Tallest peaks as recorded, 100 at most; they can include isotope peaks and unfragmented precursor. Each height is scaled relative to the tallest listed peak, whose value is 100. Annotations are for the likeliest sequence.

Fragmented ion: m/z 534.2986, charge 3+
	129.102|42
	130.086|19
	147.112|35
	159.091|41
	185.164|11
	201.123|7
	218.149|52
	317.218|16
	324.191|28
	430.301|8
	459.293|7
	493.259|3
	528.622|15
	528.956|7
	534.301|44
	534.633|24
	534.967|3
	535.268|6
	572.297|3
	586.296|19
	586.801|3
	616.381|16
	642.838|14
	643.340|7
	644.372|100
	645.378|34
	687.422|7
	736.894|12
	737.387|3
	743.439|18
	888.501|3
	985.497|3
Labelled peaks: 129.102 is y1-H2O, 130.086 is y1-NH3, 147.112 is y1, 159.091 is W immonium, 201.123 is y2-NH3, 218.149 is y2, 317.218 is y3, 430.301 is y4, 493.259 is b10 2+, 528.622 is precursor-NH3 3+, 528.956 is precursor-NH3 3+ isotope, 534.301 is precursor 3+, 534.633 is precursor 3+ isotope, 534.967 is precursor 3+ 2nd isotope, 586.296 is b11 2+, 586.801 is b11 2+ isotope, 616.381 is y5, 642.838 is b12 2+, 643.340 is b12 2+ isotope, 687.422 is y6, 736.894 is y14 2+, 888.501 is y9, 985.497 is b10
Likeliest peptide: KLRDEAGGSAWLVAK
Posterior probability: 99%
Mods: none; Elemental formula: C71H117N21O21; Monoisotopic mass: 1599.8733 Da; Backbone bonds with an ion: 8 of 14; From protein: Pyruvate kinase (pykA, Q88N54); Residues the ladder does not order: L2-A6, G7-S9

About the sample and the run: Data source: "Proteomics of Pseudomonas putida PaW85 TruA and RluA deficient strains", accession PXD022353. The sample was taken from Pseudomonas putida KT2440. Conditions of this sample: strain: PaW85 (KT2440 isogenic); material: whole cells; genotype: truA deletion; medium: M9 glucose + casamino acids; time: mid-log phase. Proteolytic enzyme: trypsin. The spectra were recorded on LTQ Orbitrap XL.